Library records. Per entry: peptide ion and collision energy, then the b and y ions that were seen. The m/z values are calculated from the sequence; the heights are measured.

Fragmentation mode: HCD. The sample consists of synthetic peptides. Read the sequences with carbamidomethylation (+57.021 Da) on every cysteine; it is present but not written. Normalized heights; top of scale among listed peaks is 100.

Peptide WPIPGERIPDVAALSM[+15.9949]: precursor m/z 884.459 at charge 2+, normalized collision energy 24
166.053:17 <y1>
253.085:64 <y2>
284.139:25 <b2>
366.169:19 <y3>
397.223:86 <b3>
437.206:12 <y4>
508.244:11 <y5>
666.359:9 <b12^2>
686.350:25 <y13^2>
701.878:50 <b13^2>
742.893:14 <y14^2>
758.420:48 <b14^2>
791.419:15 <y15^2>
801.936:43 <b15^2>
819.392:15 <y8>
949.525:15 <b8>
1161.605:15 <b10>
1260.674:11 <b11>
1331.711:17 <b12>
1371.694:100 <y13>
1402.748:26 <b13>
1515.832:37 <b14>

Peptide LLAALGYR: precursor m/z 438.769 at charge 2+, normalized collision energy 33
175.119:7 <y1>
227.175:18 <b2>
298.213:6 <b3>
338.182:1 <y2>
369.250:2 <b4>
395.204:12 <y3>
508.288:14 <y4>
579.325:23 <y5>
650.362:100 <y6>
763.446:15 <y7>

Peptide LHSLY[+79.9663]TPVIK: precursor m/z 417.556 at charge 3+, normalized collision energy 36
147.113:81 <y1>
228.663:39 <y4^2>
251.150:100 <b2>
260.197:83 <y2>
338.182:81 <b3>
359.265:23 <y3>
451.266:28 <b4>
456.318:60 <y4>
557.366:11 <y5>
694.296:22 <b5>

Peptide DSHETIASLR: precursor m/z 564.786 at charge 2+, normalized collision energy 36
175.119:24 <y1>
203.066:1 <b2>
288.203:4 <y2>
340.125:34 <b3>
375.235:10 <y3>
446.272:27 <y4>
463.756:45 <y8^2>
469.168:17 <b4>
507.272:10 <y9^2>
559.356:27 <y5>
570.215:8 <b5>
660.404:99 <y6>
683.299:2 <b6>
754.337:2 <b7>
789.446:100 <y7>
926.505:6 <y8>

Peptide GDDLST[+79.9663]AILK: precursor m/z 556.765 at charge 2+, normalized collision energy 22
147.113:35 <y1>
173.056:17 <b2>
260.197:28 <y2>
288.083:50 <b3>
373.281:6 <y3>
401.167:22 <b4>
413.228:3 <y7^2>
444.318:5 <y4>
470.741:20 <y8^2>
488.199:8 <b5>
625.332:12 <y5>
712.364:100 <y6>
825.448:27 <y7>
853.334:6 <b8>
940.475:25 <y8>
966.418:7 <b9>

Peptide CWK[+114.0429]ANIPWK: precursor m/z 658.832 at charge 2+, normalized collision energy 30
147.113:26 <y1>
333.192:20 <y2>
347.117:11 <b2>
430.245:100 <y3>
543.329:6 <y4>
578.817:13 <y8^2>
589.255:20 <b3>
657.372:11 <y5>
728.409:38 <y6>
887.419:16 <b6>
970.547:40 <y7>

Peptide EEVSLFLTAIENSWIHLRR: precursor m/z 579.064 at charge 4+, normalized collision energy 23
259.092:5 <b2>
358.161:2 <b3>
441.914:9 <y10^3>
465.593:7 <y11^3>
484.283:2 <y7^2>
499.276:23 <y12^3>
536.970:11 <y13^3>
541.304:16 <y8^2>
558.277:6 <b5>
585.993:16 <y14^3>
605.826:50 <y9^2>
623.688:8 <y15^3>
652.699:15 <y16^3>
662.368:80 <y10^2>
685.721:7 <y17^3>
697.886:68 <y11^2>
705.345:19 <b6>
748.410:100 <y12^2>
804.952:24 <y13^2>
818.429:6 <b7>
878.486:15 <y14^2>
935.028:2 <y15^2>
978.544:2 <y16^2>
990.514:1 <b9>

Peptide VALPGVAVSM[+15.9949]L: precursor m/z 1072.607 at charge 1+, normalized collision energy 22
366.169:2 <y3>
438.271:2 <b5>
465.238:2 <y4>
536.275:11 <y5>
537.340:14 <b6>
608.377:26 <b7>
635.343:2 <y6>
707.445:46 <b8>
789.417:100 <y8>
794.477:10 <b9>
902.502:21 <y9>
941.512:11 <b10>

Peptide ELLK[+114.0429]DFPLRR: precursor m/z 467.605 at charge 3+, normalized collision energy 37
175.119:27 <y1>
243.134:6 <b2>
271.182:19 <y4^2>
331.220:1 <y2>
344.716:100 <y5^2>
402.230:27 <y6^2>
444.304:3 <y3>
523.299:21 <y7^2>
541.357:8 <y4>
579.841:24 <y8^2>
636.383:3 <y9^2>
688.425:10 <y5>
803.452:4 <y6>

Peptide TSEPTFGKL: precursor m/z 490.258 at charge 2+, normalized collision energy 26
132.102:6 <y1>
189.087:26 <b2>
260.197:3 <y2>
317.218:11 <y3>
318.130:8 <b3>
331.697:16 <y6^2>
396.219:2 <y7^2>
439.735:1 <y8^2>
464.287:7 <y4>
565.334:7 <y5>
662.387:100 <y6>
791.430:27 <y7>
848.415:1 <b8>
878.462:12 <y8>

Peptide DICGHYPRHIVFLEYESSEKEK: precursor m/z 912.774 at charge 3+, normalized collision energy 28
147.113:21 <y1>
276.155:21 <y2>
389.149:11 <b3>
404.250:21 <y3>
568.756:47 <b9^2>
583.229:26 <b5>
625.298:89 <b10^2>
674.833:100 <b11^2>
707.357:26 <y6>
746.293:26 <b6>
748.367:68 <b12^2>
804.909:47 <b13^2>
836.400:26 <y7>
869.438:84 <y14^2>
996.015:74 <y16^2>
999.463:42 <y8>
1015.483:32 <b16^2>
1077.547:32 <y17^2>
1128.505:32 <y9>
1146.076:11 <y18^2>
1167.036:21 <b19^2>
1174.587:26 <y19^2>
1231.084:11 <b20^2>
1241.590:16 <y10>
1254.602:21 <y20^2>
1388.658:16 <y11>

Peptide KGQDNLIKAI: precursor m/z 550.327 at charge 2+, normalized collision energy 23
132.102:3 <y1>
203.139:21 <y2>
331.234:24 <y3>
429.209:9 <b4>
444.318:3 <y4>
449.261:10 <b8^2>
484.780:100 <b9^2>
543.252:3 <b5>
656.336:11 <b6>
671.445:7 <y6>
769.420:82 <b7>
897.515:31 <b8>
914.531:2 <y8>
968.552:1 <b9>
971.552:12 <y9>

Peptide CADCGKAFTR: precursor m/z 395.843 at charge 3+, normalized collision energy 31
175.119:23 <y1>
232.075:10 <b2>
276.167:20 <y2>
311.687:7 <y5^2>
340.198:13 <y6^2>
347.102:11 <b3>
420.213:87 <y7^2>
423.235:43 <y3>
477.727:68 <y8^2>
494.272:100 <y4>
513.245:55 <y9^2>
564.154:2 <b5>
622.367:16 <y5>
679.389:50 <y6>
839.419:8 <y7>